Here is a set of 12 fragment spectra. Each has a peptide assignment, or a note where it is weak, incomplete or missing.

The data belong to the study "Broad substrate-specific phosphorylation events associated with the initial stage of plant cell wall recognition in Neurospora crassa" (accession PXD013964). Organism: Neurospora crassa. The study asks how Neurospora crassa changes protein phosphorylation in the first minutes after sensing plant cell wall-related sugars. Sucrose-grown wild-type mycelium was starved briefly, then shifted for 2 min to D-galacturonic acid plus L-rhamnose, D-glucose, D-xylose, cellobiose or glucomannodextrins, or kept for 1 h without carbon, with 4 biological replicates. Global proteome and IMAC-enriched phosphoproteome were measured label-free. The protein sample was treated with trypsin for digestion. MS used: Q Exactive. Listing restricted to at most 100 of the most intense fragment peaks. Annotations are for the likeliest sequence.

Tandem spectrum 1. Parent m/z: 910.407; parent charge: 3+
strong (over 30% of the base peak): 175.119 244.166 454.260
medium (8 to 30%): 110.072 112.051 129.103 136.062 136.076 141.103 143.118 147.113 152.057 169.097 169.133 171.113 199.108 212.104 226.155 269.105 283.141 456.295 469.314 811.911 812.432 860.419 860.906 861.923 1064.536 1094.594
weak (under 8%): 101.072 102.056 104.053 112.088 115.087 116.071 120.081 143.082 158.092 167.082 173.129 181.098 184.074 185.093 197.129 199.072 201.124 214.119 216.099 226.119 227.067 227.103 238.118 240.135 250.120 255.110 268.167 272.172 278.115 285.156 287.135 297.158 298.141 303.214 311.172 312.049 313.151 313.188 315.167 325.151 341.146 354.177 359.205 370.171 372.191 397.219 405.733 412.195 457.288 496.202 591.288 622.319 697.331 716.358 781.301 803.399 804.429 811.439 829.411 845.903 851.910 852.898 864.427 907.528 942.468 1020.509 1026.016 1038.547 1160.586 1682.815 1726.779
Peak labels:
ion	m/z
y1	147.113
y2	244.166
y4	469.314
y9	1038.547
b2	171.113
b3	285.156
b4	372.191
y1-H2O	129.103
y2-H2O	226.155
b4-H2O	354.177
a2	143.118
E immonium	102.056
M immonium	104.053
Best candidate: VANSIVSKEPADMS(ph)T(ph)PELDDPKPK picked at isotope +1 (toss-up); or VANSIVS(ph)KEPADMST(ph)PELDDPKPK picked at isotope +1 (long shot); or VANSIVS(ph)KEPADMS(ph)TPELDDPKPK picked at isotope +1 (long shot)

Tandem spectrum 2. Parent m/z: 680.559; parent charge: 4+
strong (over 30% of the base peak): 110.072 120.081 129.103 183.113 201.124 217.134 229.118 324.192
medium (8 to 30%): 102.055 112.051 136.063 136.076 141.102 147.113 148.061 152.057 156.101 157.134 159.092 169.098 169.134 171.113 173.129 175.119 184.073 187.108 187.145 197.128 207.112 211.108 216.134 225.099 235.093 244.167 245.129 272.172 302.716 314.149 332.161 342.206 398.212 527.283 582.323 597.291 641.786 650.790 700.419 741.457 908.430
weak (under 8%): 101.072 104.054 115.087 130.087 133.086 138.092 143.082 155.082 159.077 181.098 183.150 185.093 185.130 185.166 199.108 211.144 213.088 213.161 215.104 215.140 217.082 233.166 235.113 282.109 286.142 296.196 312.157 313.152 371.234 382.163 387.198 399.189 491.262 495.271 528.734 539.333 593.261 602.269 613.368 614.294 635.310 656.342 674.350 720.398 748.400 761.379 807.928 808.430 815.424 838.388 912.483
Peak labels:
ion	m/z
y1	148.061
y2	235.093
y3	382.163
y5	597.291
y8	908.430
b2	229.118
b3	342.206
y2-H2O	217.082
b2-H2O	211.108
b3-H2O	324.192
a1	102.055
a2	201.124
int(PVD)	312.157
int(PFS-H2O)	314.149
int(PFS)	332.161
int(PVDS)	399.189
int(PVDSK)	527.283
int(PVDSKF)	674.350
M immonium	104.054
H immonium	110.072
F immonium	120.081
Best candidate: EVLAPFSMSHTN(deam)GRT(ph)TPVDSKFSE picked at isotope +1 (long shot); or EVLAPFS(ph)MSHTNGRTTPVDSKFSE picked at isotope +2 (long shot); or EVLAPFSMSHTNGRTT(ph)PVDSKFSE picked at isotope +2 (long shot); or EVLAPFSMS(ph)HTNGRTTPVDSKFSE picked at isotope +2 (long shot)

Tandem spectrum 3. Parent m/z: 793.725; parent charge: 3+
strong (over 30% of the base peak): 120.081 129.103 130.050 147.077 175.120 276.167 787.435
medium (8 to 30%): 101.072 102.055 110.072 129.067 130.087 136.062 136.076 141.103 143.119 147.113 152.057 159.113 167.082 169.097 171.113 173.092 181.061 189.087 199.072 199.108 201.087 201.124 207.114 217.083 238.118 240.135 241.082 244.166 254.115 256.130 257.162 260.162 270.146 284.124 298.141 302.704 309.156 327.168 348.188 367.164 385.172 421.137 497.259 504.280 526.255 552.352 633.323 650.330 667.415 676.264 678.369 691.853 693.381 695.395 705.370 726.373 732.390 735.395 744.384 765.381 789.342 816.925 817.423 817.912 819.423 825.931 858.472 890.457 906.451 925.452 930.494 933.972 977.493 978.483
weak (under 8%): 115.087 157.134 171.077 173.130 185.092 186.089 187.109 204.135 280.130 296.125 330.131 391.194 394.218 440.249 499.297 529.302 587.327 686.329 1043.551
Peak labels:
ion	m/z
y1	147.113
y3	348.188
y7	787.435
y7++	394.218
y8	858.472
y10	1043.551
b2	257.162
b5	650.330
y1-H2O	129.103
y1-NH3	130.087
b2-NH3	240.135
b2-H2O++	120.081
b5-H3PO4	552.352
Q immonium	101.072
E immonium	102.055
Best candidate: KQS(ph)LIPSSLGDENAAPTQLSNK picked at isotope +1 (toss-up); or KQSLIPSS(ph)LGDENAAPTQLSNK picked at isotope +1 (long shot); or KQSLIPS(ph)SLGDENAAPTQLSNK picked at isotope +1 (long shot)
From protein: Nup53p-like protein (NCU02025, Q1K924)
Taxon: Neurospora crassa

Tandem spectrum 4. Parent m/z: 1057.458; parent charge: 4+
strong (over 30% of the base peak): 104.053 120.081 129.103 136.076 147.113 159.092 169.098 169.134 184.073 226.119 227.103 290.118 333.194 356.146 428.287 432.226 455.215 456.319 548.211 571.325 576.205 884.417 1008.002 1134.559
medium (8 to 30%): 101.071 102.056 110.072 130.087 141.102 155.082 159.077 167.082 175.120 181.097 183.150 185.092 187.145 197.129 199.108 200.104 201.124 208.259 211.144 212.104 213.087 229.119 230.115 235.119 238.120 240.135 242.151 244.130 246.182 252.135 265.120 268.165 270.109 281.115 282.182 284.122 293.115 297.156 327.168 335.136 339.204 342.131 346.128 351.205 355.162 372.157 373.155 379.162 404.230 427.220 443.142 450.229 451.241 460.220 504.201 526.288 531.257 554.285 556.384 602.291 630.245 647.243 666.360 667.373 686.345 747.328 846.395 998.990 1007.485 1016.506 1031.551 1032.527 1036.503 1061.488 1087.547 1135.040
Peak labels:
ion	m/z
y1	147.113
y4	428.287
y5	556.384
y9	1031.551
y15++	884.417
y19++	1061.488
b2	293.115
b6	747.328
b7	846.395
y1-H2O	129.103
y1-NH3	130.087
b3-H2O	372.157
b5-H2O	630.245
a1	102.056
a2	265.120
int(PAG)	226.119
int(PAI)	282.182
int(EPD)	342.131
int(PAGE)	355.162
int(PEE)	356.146
int(PDDD)	443.142
int(PEEV)	455.215
int(PEEVV)	554.285
F immonium	120.081
Y immonium	136.076
W immonium	159.092
Best candidate: EYPEEVVITDGDDATSSNT(ph)PAGEPDDDFFSSWDKPAIK picked at isotope +2 (long shot); or EYPEEVVIT(ph)DGDDATSSNTPAGEPDDDFFSSWDKPAIK picked at isotope +2 (long shot); or EYPEEVVITDGDDATS(ph)SNTPAGEPDDDFFSSWDKPAIK picked at isotope +2 (long shot); or EYPEEVVITDGDDATSS(ph)NTPAGEPDDDFFSSWDKPAIK picked at isotope +2 (long shot)

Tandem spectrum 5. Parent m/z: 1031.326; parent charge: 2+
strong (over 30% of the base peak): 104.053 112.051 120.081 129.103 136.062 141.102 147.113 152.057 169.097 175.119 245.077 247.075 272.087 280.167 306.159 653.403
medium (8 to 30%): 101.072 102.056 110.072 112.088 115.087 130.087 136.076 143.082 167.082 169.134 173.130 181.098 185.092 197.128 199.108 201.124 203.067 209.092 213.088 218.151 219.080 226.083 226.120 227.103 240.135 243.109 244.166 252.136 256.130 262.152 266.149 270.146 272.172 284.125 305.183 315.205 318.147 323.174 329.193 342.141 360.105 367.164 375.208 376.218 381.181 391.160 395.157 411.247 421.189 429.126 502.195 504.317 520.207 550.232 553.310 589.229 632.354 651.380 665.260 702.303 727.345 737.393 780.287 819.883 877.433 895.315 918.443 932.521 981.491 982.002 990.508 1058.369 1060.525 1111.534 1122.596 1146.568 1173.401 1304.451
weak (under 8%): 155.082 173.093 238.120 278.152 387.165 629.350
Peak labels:
ion	m/z
y1	175.119
y2	306.159
y3	421.189
y4	550.232
y5	665.260
y6	780.287
y7	895.315
y8	1058.369
y9	1173.401
y10	1304.451
b2	247.075
a2	219.080
int(DED)	360.105
E immonium	102.056
M immonium	104.053
R-NH3 immonium	112.088
Y immonium	136.076
Best candidate: MDEDS(ph)VMDYDDDEDMR picked at isotope +1 (near certain)
Calculated mass: 2059.6370 Da
Bonds covered: 11 of 15
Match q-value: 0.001
From protein: C2H2-type domain-containing protein (NCU00073, Q7RX77)
Taxon: Neurospora crassa

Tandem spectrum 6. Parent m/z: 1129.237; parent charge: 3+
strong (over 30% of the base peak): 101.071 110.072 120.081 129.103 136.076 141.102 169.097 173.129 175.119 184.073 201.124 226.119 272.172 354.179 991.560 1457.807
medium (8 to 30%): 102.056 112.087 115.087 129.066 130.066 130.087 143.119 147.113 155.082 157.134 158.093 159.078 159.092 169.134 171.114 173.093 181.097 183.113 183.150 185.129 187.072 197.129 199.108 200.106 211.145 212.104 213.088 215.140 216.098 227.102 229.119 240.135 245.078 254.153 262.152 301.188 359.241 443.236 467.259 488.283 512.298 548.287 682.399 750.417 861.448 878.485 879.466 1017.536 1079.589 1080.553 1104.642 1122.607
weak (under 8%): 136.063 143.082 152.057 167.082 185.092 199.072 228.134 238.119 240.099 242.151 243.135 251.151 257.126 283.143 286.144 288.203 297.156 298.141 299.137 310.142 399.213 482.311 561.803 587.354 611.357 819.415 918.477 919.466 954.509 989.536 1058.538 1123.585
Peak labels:
ion	m/z
y1	175.119
y2	288.203
y3	359.241
y4	488.283
y5	587.354
y6	750.417
y7	878.485
y8	991.560
y9	1104.642
y12	1457.807
b4	548.287
b7	861.448
b8	918.477
b9	1017.536
y1-NH3	158.093
Q immonium	101.071
E immonium	102.056
R-NH3 immonium	112.087
Y immonium	136.076
Best candidate: RLYDALEGVQS(ph)ELGTSQPQQIIQYVEALR picked at isotope +1 (very likely); or RLYDALEGVQSELGTS(ph)QPQQIIQYVEALR picked at isotope +1 (long shot)
Calculated mass: 3383.6763 Da
Bonds covered: 14 of 28
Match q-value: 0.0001
From protein: Mitochondrial ribosomal protein subunit S4 (NCU10311, A7UXE7)
Taxon: Neurospora crassa

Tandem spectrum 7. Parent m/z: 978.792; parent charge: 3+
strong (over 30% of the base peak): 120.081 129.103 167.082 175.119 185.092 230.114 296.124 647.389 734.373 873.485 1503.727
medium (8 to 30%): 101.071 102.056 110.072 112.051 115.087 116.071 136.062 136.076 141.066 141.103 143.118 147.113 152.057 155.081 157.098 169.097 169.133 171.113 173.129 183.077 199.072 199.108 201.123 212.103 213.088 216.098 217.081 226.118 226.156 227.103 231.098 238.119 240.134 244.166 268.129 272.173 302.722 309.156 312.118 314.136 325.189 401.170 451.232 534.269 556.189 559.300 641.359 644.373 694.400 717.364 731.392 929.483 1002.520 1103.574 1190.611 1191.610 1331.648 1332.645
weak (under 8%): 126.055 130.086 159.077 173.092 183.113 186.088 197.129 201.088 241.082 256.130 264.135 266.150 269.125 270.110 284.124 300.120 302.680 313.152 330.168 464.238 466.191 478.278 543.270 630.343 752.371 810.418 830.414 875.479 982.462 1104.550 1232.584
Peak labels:
ion	m/z
y1	175.119
y5	647.389
y7	873.485
y8	1002.520
y9	1103.574
y10	1190.611
y13	1503.727
y13++	752.371
b2	159.077
b3	256.130
b2-H2O	141.066
b3-H2O	238.119
b4-H2O	309.156
b6-H2O	559.300
b7-H2O	630.343
b8-H3PO4	717.364
b10-H3PO4++	451.232
b13-H3PO4	1232.584
int(APA)	240.134
int(PSE-H2O)	296.124
int(PSE)	314.136
int(TEV)	330.168
int(PSES)	401.170
E immonium	102.056
H immonium	110.072
Y immonium	136.076
y10 M+1	1191.610
Best candidate: SAPALHAS(ph)PSTTEVPSESTEPEPYLVR picked at isotope +2 (likely); or S(ph)APALHASPSTTEVPSESTEPEPYLVR picked at isotope +2 (long shot)

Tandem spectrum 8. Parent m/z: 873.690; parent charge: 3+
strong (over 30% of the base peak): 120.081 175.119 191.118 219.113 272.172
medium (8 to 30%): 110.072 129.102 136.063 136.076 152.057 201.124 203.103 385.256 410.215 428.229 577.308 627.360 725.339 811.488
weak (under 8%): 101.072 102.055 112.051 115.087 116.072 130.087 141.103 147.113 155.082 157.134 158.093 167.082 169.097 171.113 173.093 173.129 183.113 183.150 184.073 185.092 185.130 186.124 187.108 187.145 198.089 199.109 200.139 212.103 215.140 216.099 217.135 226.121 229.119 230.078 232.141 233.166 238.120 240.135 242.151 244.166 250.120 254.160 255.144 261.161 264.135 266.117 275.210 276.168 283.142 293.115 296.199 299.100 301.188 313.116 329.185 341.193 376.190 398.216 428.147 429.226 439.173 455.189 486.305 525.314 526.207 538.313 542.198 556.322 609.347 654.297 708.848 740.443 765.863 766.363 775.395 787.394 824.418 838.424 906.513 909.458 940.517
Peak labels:
ion	m/z
y1	175.119
y2	272.172
y3	439.173
y4	526.207
y5	654.297
y6	725.339
y7	838.424
y8	909.458
b2	219.113
y1-NH3	158.093
y2-H2O	254.160
y2-NH3	255.144
y3-H3PO4	341.193
y4-H3PO4	428.229
y5-H3PO4	556.322
y6-H3PO4	627.360
y7-H3PO4	740.443
y8-H3PO4	811.488
y9-H3PO4	940.517
a2	191.118
int(AL-CO)	157.134
int(AL)	185.130
int(SQ-H2O)	198.089
int(AK)	200.139
int(LD-CO)	201.124
int(SQ)	216.099
int(LD)	229.119
int(DN)	230.078
int(FL-CO)	233.166
int(FL)	261.161
int(FLD)	376.190
Q immonium	101.072
E immonium	102.055
F immonium	120.081
Y immonium	136.076
Best candidate: AFLDNDSQDDTNY(ph)EALAKSS(ph)PR picked at isotope +2 (toss-up); or AFLDNDS(ph)QDDTNYEALAKSS(ph)PR picked at isotope +2 (long shot); or AFLDNDSQDDT(ph)NYEALAKSS(ph)PR picked at isotope +2 (long shot)
From protein: DNA topoisomerase 2 (NCU06338, V5IMJ3)
Taxon: Neurospora crassa

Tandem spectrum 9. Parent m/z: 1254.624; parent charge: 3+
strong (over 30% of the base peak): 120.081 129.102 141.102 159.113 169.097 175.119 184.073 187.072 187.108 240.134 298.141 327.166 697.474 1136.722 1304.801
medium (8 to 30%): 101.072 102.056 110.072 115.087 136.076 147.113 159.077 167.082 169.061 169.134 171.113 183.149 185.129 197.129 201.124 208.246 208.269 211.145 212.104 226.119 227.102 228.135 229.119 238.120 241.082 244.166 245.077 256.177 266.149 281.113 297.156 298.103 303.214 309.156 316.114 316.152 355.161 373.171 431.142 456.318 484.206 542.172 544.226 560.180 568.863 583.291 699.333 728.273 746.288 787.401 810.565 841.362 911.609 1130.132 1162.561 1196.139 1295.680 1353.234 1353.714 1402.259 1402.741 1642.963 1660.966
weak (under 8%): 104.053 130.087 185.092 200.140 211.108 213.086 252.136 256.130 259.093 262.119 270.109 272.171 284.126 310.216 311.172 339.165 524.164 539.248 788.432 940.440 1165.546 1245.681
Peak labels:
ion	m/z
y1	175.119
y2	303.214
y6	697.474
y7	810.565
y8	911.609
y10	1136.722
y10++	568.863
y12	1304.801
b2	187.108
b3	316.152
b4	373.171
b7	746.288
y3-NH3++	200.140
y16-H3PO4	1642.963
y25-H3PO4++	1245.681
y28-H3PO4++	1402.259
b2-H2O	169.097
b3-H2O	298.141
b4-H2O	355.161
b5-H2O	484.206
b7-H2O	728.273
b8-H2O	841.362
b9-H2O	940.440
a2	159.113
int(PAP)	266.149
int(APQ)	297.156
int(EGE-H2O)	298.103
int(PQT-H2O)	309.156
int(EGE)	316.114
int(PQT)	327.166
int(GEED)	431.142
Q immonium	101.072
E immonium	102.056
M immonium	104.053
Best candidate: SVEGEEDIVDVTMGNTGSAKPTAS(ph)PAPQTLPALLKR picked at isotope +2 (toss-up); or SVEGEEDIVDVT(ph)MGNTGSAKPTASPAPQTLPALLKR picked at isotope +2 (long shot); or SVEGEEDIVDVTMGNTGS(ph)AKPTASPAPQTLPALLKR picked at isotope +2 (long shot); or SVEGEEDIVDVTMGNTGSAKPT(ph)ASPAPQTLPALLKR picked at isotope +2 (long shot)
From protein: ubiquitinyl hydrolase 1 (NCU00480, Q7RWU7)
Taxon: Neurospora crassa

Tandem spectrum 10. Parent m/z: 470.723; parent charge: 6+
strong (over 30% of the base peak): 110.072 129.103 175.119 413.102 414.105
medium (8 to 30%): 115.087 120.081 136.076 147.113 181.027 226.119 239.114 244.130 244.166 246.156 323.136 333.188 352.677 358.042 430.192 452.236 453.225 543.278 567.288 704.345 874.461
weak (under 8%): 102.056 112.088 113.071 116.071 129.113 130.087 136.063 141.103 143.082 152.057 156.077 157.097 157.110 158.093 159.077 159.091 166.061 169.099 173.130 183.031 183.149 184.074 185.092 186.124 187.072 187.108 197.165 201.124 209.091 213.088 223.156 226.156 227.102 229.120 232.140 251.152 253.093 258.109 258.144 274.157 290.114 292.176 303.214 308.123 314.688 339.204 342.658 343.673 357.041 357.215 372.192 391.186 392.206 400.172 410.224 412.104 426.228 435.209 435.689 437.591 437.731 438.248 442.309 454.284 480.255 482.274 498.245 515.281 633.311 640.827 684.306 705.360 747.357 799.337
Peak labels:
ion	m/z
y1	175.119
y2	232.140
y3	333.188
y5	633.311
y6	747.357
b2	187.072
b4	430.192
b5	543.278
y1-H2O	157.110
y1-NH3	158.093
y4-H2O	452.236
y4-NH3	453.225
a2	159.077
a5	515.281
int(DAA)	258.109
int(KDI)	357.215
E immonium	102.056
H immonium	110.072
R-NH3 immonium	112.088
R immonium	129.113
Y immonium	136.076
Best candidate: ADKDIIPDAAIRHSQET(ph)ENYHTGR picked at isotope +2 (toss-up); or ADKDIIPDAAIRHS(ph)QETENYHTGR picked at isotope +2 (toss-up)
From protein: Uncharacterized protein (NCU07503, Q7SG39)
Taxon: Neurospora crassa

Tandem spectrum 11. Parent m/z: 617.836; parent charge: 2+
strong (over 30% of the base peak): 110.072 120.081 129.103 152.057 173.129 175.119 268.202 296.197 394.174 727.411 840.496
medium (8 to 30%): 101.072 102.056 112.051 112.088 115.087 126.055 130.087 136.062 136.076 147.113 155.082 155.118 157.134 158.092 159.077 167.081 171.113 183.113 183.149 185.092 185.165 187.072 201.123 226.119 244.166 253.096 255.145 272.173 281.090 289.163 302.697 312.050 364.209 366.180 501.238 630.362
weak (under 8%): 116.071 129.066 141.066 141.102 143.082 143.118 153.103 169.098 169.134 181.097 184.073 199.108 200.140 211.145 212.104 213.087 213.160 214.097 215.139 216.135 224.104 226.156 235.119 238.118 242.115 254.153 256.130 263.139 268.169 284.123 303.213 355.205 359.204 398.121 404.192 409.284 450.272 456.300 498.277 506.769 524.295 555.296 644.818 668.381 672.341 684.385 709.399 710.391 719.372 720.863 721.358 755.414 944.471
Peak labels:
ion	m/z
y1	175.119
y2	272.173
y3	359.204
y6	630.362
y7	727.411
y7++	364.209
y8	840.496
b2	281.090
b3	394.174
y1-NH3	158.092
y2-NH3	255.145
y7-H2O	709.399
y7-NH3	710.391
y7-H2O++	355.205
b2-H3PO4	183.113
b3-H3PO4	296.197
b4-H3PO4	409.284
a2	253.096
a3	366.180
int(PGT-H2O)	238.118
int(PGT)	256.130
R-NH3 immonium	112.088
Best candidate: S(ph)LILPGTISPR picked at isotope +1 (near certain)
Calculated mass: 1232.6530 Da
Bonds covered: 7 of 10
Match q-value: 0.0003
From protein: non-specific serine/threonine protein kinase (stk-12, Q7S2I4)
Taxon: Neurospora crassa

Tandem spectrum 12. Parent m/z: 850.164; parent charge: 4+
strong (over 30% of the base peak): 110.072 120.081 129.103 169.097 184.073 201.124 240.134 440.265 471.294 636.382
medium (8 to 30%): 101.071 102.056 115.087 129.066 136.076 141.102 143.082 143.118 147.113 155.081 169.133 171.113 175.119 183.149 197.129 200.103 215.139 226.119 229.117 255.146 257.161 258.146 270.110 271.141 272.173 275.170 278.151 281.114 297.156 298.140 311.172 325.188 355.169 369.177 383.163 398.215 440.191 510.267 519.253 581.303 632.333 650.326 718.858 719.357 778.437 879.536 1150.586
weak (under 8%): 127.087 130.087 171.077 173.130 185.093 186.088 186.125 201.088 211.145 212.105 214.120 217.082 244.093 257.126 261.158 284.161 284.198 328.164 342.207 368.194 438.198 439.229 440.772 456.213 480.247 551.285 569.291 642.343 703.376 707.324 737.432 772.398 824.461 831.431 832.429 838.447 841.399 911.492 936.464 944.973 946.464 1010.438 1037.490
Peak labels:
ion	m/z
y1	175.119
y2	272.173
y4	440.265
y6	636.382
y7	737.432
y8	824.461
y9	911.492
b2	171.113
b3	284.198
y2-NH3	255.146
a2	143.118
int(PAE)	298.140
int(PAEA)	369.177
int(PAEAS)	456.213
int(PAEASL)	569.291
E immonium	102.056
F immonium	120.081
Best candidate: GIIT(ph)DDAFDSITSLLPAEASLSSTSSTPVPAPR picked at isotope +1 (long shot); or GIITDDAFDS(ph)ITSLLPAEASLSSTSSTPVPAPR picked at isotope +1 (long shot); or GIITDDAFDSITS(ph)LLPAEASLSSTSSTPVPAPR picked at isotope +1 (long shot); or GIITDDAFDSITSLLPAEASLS(ph)STSSTPVPAPR picked at isotope +1 (long shot)